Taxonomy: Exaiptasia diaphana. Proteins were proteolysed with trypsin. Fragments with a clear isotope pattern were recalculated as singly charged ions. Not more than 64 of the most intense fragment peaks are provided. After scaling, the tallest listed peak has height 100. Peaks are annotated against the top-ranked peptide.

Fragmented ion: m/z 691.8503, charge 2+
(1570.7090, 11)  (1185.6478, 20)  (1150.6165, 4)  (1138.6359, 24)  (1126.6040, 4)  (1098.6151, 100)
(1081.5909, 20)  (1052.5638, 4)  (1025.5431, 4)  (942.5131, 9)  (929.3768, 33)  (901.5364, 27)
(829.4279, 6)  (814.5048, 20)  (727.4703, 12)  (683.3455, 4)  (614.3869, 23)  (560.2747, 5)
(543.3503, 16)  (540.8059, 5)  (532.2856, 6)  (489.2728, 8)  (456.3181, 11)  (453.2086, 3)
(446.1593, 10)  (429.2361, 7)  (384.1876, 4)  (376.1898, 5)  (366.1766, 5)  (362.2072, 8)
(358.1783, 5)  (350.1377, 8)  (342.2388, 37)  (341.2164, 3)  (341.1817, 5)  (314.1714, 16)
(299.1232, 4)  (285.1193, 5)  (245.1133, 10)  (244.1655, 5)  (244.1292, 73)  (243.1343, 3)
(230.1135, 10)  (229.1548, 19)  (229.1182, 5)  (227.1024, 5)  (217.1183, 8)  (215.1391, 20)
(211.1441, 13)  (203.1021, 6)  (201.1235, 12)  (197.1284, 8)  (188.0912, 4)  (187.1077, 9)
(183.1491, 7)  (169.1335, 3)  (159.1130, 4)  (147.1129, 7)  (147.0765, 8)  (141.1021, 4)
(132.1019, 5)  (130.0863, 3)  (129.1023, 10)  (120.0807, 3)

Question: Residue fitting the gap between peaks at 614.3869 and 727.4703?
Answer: The residue matching the gap of 113.0834 is leucine or isoleucine (L/I), residue mass 113.0841.

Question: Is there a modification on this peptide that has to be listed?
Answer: Yes. Modification(s): phosphorylation on S3.

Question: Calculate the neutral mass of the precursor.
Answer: It is 1381.686 Da, since (m/z − 1.00728) × 2 gives that value.

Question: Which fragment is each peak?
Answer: 1098.6151 is y11-H3PO4; 342.2388 is y3-NH3; 901.5364 is y9; 614.3869 is y6; 1185.6478 is y12-H3PO4; 814.5048 is y8; 543.3503 is y5; 727.4703 is y7; 456.3181 is y4; 129.1023 is y1-H2O; 187.1077 is b2; 147.1129 is y1; 159.1130 is a2; 384.1876 is b4-H3PO4; 130.0863 is y1-NH3

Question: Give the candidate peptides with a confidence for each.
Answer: VSS[+79.9663]QSSLASPVLK (confident)

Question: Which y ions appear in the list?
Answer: y1, y4, y5, y6, y7, y8 and y9.

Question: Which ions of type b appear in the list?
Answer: b2.

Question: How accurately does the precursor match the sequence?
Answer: Calculation gives m/z 691.8500, hence an error of +0.5 ppm.

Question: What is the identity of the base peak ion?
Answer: m/z 1098.6151, ion y11-H3PO4, the last 11 residues (SQSSLASPVLK), charge 1+ after loss of phosphoric acid.